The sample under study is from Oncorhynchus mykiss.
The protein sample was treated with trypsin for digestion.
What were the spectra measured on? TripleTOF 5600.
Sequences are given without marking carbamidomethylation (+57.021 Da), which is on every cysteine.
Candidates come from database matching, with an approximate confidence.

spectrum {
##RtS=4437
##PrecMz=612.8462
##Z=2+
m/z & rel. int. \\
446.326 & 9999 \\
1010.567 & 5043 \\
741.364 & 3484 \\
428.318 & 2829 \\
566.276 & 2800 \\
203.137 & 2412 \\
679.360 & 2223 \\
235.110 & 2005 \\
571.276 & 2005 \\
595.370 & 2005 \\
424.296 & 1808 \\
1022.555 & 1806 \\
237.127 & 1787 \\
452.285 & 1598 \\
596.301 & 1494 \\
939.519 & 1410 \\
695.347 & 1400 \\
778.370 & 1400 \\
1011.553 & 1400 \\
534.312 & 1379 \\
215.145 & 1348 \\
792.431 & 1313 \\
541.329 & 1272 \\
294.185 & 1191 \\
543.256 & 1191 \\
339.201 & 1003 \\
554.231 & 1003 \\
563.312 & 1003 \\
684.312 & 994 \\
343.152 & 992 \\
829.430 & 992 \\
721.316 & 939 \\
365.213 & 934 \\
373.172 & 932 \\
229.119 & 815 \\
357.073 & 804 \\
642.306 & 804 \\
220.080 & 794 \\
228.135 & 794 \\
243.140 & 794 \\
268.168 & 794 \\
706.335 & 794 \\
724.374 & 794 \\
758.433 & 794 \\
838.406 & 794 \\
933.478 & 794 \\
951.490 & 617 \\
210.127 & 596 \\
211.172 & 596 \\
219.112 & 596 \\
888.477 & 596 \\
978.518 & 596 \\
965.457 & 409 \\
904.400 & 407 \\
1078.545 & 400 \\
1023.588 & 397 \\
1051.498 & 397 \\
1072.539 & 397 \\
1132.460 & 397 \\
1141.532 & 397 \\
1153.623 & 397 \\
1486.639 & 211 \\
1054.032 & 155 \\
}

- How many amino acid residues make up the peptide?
  10 residues in total.

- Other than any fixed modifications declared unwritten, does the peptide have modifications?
  Nope.

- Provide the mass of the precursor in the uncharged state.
  1223.678 Da, calculated as (m/z − 1.00728) × 2.

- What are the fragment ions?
  566.276 = y4+ | 679.360 = y5+ +L | 792.431 = y6+ +L | 939.519 = y7+ +F | 1010.567 = y8+ +A | 268.168 = b3-H2O+

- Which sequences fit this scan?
  #1 TIAFLLPMYR, confident, 99%

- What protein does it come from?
  Probable ATP-dependent RNA helicase DDX46 (ddx46, A0A8C7PJ81), residues 440 to 449; number of other genes with the same peptide: 1.